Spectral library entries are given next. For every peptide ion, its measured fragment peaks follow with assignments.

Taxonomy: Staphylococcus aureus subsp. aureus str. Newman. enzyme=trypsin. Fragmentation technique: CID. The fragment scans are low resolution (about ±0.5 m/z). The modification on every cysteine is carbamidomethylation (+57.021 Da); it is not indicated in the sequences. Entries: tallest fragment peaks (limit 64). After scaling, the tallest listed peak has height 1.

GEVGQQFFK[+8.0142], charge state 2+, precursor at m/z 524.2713
158.98[0.03]
187.03[0.10] = b_2
240.08[0.02]
241.15[0.02]
284.24[0.03] = y_2-H2O
286.11[0.10] = b_3
302.18[0.09] = y_2
343.17[0.03] = b_4
411.32[0.02]
422.51[0.06]
431.22[1.00] = y_7^2 or y_3-H2O
445.50[0.03]
449.31[0.10] = y_3
452.08[0.02]
454.33[0.02]
471.37[0.05] = b_5
480.44[0.02]
489.38[0.03]
490.32[0.03]
495.50[0.04]
496.46[0.04]
506.36[0.14]
507.39[0.05]
509.03[0.24]
509.95[0.05]
511.55[0.03]
512.34[0.05]
515.24[0.39] = prec-H2O^2
577.38[0.11] = y_4
581.32[0.02] = b_6-H2O
582.37[0.05] = b_6-NH3
583.66[0.02]
599.21[0.05] = b_6
603.33[0.03]
604.45[0.03]
607.86[0.03]
616.37[0.02]
643.49[0.02]
647.86[0.06]
648.61[0.05]
660.89[0.05]
661.60[0.02]
663.61[0.02]
664.50[0.03]
678.80[0.07]
679.51[0.03]
692.45[0.06]
693.46[0.03]
705.39[0.10] = y_5
707.41[0.02]
720.69[0.02]
728.48[0.03]
729.39[0.04] = b_7-NH3
745.43[0.03] = y_6-NH3
746.38[0.10] = b_7
761.52[0.10]
762.45[0.84] = y_6
830.49[0.02]
844.69[0.03]
860.66[0.05]
861.53[0.39] = y_7
875.40[0.03] = b_8-H2O
876.47[0.04] = b_8-NH3
893.44[0.19] = b_8
Confidence in the match: secure

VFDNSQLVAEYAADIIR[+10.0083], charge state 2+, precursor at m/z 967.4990
411.38[0.07] = y_3
525.24[0.03]
526.35[0.11] = y_4
527.27[0.03] = y_4+i
597.49[0.12] = y_5
598.40[0.03] = y_5+i
656.47[0.02]
658.61[0.03]
668.53[0.24] = y_6
669.46[0.05] = y_6+i
674.34[0.04] = b_6-NH3
692.19[0.03]
759.42[0.03]
770.44[0.03]
786.57[0.05] = b_7-H2O
787.52[0.17]
788.47[0.03]
804.46[0.07] = b_7
830.74[0.02]
831.60[0.32] = y_7
832.61[0.11] = y_7+i
858.60[0.03]
868.67[0.03]
869.59[0.06]
885.45[0.08] = b_8-H2O
886.55[0.19] = b_8-NH3
887.57[0.08] = b_8-NH3+i
903.55[0.10] = b_8
904.64[0.08]
909.42[0.03]
928.68[0.04]
942.60[0.13] = y_8-H2O
943.60[0.04]
945.87[0.04]
950.40[0.16]
960.55[0.04] = y_8
1031.61[1.00] = y_9
1032.70[0.37] = y_9+i
1086.71[0.05] = b_10-NH3
1087.71[0.03] = b_10-NH3+i
1103.65[0.06] = b_10
1104.66[0.04] = b_10+i
1130.71[0.47] = y_10
1131.73[0.20] = y_10+i
1243.79[0.22] = y_11
1244.80[0.15] = y_11+i
1249.77[0.06] = b_11-NH3
1250.77[0.03] = b_11-NH3+i
1266.62[0.05] = b_11
1267.60[0.02] = b_11+i
1320.69[0.03] = b_12-NH3
1337.75[0.04] = b_12
1338.87[0.04] = b_12+i
1371.90[0.07] = y_12
1373.14[0.05]
1391.82[0.03] = b_13-NH3
1408.84[0.03] = b_13
1409.87[0.03] = b_13+i
1459.03[0.04]
1460.02[0.02]
1524.81[0.03]
1637.99[0.03]
1688.14[0.03]
1751.02[0.03]
Confidence in the match: secure

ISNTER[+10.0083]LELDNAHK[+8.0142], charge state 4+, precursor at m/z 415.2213
137.10[0.04]
155.08[0.03] = y_1
171.04[0.02]
189.08[0.04]
199.22[0.02]
201.10[0.03] = b_2
202.16[0.01]
227.13[0.03]
239.08[0.03]
240.09[0.02]
250.22[0.01]
327.01[0.03]
347.32[0.02]
353.31[0.02]
356.30[0.02]
384.04[0.05]
387.38[0.02]
393.56[0.02]
394.55[0.03]
397.13[0.07]
398.12[0.02]
399.94[0.02]
401.91[0.01]
403.08[0.06]
406.00[0.17]
406.76[0.07]
408.65[0.06]
448.73[0.02]
474.61[0.03]
477.35[0.03]
480.18[0.02]
480.94[0.10] = y_12-H2O^3 or y_12-NH3^3
486.67[0.31] = y_12^3
492.57[0.03]
493.55[0.01]
495.59[0.02]
498.36[0.02]
500.88[0.01]
503.75[0.05]
504.59[0.03]
507.67[0.01]
508.33[0.04]
509.68[0.29] = y_13-H2O^3
510.43[0.03]
513.37[0.02]
515.61[1.00] = y_13^3
516.40[0.02]
518.99[0.15]
523.50[0.03]
529.58[0.02]
531.38[0.02]
565.58[0.04]
574.37[0.01]
575.40[0.02]
585.30[0.02]
591.48[0.02]
592.33[0.02]
597.40[0.01]
621.73[0.03]
663.51[0.01]
672.33[0.07]
673.29[0.07]
674.50[0.06]
695.82[0.01]
Confidence in the match: secure